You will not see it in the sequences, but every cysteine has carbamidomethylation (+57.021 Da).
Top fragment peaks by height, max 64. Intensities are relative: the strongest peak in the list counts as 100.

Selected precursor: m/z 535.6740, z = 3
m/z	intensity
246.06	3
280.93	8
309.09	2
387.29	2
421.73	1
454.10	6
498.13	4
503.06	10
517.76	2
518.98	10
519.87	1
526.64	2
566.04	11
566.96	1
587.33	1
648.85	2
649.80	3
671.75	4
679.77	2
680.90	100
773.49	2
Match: IK[Label:2H(4)]PK[Label:2H(4)]PQK[Label:2H(4)]PTHEQR[Label:13C(6)]
Match probability: 0.85
PTMs: a SILAC label on K2, a SILAC label on K4, a SILAC label on K7 and a heavy SILAC label on R13; Formula: C64[13C]6H107[2H]12N23O19; Backbone bonds with an ion: 6 of 12; From protein: Insulin receptor substrate 4 (IRS4, O14654); Protein positions: 901-913; Residues whose order the peaks leave open: P3-K4, Q6-K7, P8-E11, Q12-R13
Peak assignments:
b2 246.06
y2 309.09
y6 2+ 387.29
y11 3+ 454.10
y12 3+ 498.13
y8 2+ 517.76
y9 2+ 566.04
y11 2+ 680.90

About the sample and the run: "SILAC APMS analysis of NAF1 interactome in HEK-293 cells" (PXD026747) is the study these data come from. Sample organism: Homo sapiens. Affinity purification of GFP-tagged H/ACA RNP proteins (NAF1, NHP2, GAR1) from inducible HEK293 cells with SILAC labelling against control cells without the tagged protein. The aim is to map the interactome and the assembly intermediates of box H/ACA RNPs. Sample details: strain: Flp-In T-REx 293; material: cells; time: 3 h induction. Digest: trypsin. Measured on LTQ Orbitrap Elite. The fragment scans are low resolution (about ±0.5 m/z).